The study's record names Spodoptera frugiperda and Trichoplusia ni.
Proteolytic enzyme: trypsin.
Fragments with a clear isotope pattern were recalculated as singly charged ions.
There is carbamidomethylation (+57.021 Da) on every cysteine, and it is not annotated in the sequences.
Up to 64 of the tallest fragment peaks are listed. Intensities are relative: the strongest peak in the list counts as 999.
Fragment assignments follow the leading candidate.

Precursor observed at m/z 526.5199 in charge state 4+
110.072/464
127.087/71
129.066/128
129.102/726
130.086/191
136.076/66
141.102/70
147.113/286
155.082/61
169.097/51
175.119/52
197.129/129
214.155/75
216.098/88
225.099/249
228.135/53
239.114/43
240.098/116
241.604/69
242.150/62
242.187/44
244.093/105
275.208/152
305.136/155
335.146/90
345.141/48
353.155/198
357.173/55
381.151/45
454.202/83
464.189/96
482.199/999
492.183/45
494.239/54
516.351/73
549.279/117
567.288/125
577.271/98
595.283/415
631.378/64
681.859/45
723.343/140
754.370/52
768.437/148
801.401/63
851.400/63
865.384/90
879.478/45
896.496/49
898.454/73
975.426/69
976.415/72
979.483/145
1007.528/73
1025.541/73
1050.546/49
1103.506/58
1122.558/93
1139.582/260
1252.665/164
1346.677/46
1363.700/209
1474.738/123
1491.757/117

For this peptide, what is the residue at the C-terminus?
K (lysine).

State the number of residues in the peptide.
17 residues in total.

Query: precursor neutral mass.
Neutral mass = 4 × (m/z − 1.00728) = 2102.050 Da.

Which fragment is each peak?
y1 +K at 147.113; y2 +K at 275.208; y4 +QL at 516.351; y5 +D at 631.378; y6 +H at 768.437; y7 +Q at 896.496; y8 +E at 1025.541; y9 +N at 1139.582; y10 +L at 1252.665; b2 +HS at 225.099; b3 +Q at 353.155; b4 +E at 482.199; b4++ at 241.604; b5 +L at 595.283; b6 +Q at 723.343; b7 +Q at 851.400; y1-H2O at 129.102; y1-NH3 at 130.086; y8-H2O at 1007.528; y9-NH3 at 1122.558; y11-NH3 at 1363.700; y11-H2O++ at 681.859; y12-NH3 at 1491.757; b3-H2O at 335.146; b4-H2O at 464.189; b5-H2O at 577.271; a4 at 454.202; a5 at 567.288; LQ-CO internal at 214.155; SQ internal at 216.098; LN internal at 228.135; LQ internal at 242.150; LK internal at 242.187; NE internal at 244.093; SQE internal at 345.141; LNE internal at 357.173; QHD internal at 381.151; HDQL internal at 494.239; imm(H) at 110.072

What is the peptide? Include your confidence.
HSQELQQLNEQHDQLKK
How sure: 0.99
Close rivals: nothing close